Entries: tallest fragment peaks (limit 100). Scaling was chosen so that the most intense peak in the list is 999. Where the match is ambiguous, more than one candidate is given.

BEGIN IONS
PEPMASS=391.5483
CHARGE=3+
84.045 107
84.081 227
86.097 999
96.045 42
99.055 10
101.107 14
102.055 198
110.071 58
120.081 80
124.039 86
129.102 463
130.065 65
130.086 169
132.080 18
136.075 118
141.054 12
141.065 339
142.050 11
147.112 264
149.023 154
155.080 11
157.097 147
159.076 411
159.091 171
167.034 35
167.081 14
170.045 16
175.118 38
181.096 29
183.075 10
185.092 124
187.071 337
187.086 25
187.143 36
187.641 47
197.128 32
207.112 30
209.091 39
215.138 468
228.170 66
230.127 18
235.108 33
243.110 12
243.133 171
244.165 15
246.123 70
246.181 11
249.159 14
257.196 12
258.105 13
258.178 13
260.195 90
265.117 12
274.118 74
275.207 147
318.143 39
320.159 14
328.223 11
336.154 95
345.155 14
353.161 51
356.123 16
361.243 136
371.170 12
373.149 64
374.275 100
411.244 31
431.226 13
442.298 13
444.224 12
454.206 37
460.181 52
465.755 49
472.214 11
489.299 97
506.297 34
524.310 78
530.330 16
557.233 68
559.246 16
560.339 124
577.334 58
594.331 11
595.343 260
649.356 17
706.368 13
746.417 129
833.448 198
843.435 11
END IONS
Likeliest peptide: IEPSWADVKK [0.50]; else LEPSWADVKK [0.50]
Observed mass: 1171.623 Da
Peak annotations for the first candidate:
84.045  immonium E-H2O
84.081  immonium K-NH3
86.097  immonium L/I
101.107  immonium K
102.055  immonium E
129.102  y1-H2O+
130.086  y1-NH3+
147.112  y1+
159.091  immonium W
187.641  y3++
215.138  a2+
243.133  b2+
257.196  y2-H2O+
258.178  y2-NH3+
275.207  y2+
345.155  internal-SWA
353.161  internal-PSW-H2O
371.170  internal-PSW
373.149  internal-WAD
374.275  y3+
460.181  internal-SWAD
465.755  y8++
472.214  internal-WADV
489.299  y4+
557.233  internal-PSWAD
560.339  y5+
746.417  y6+
833.448  y7+

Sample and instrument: The study's record names Aedes aegypti and Dengue virus. The digestion used trypsin.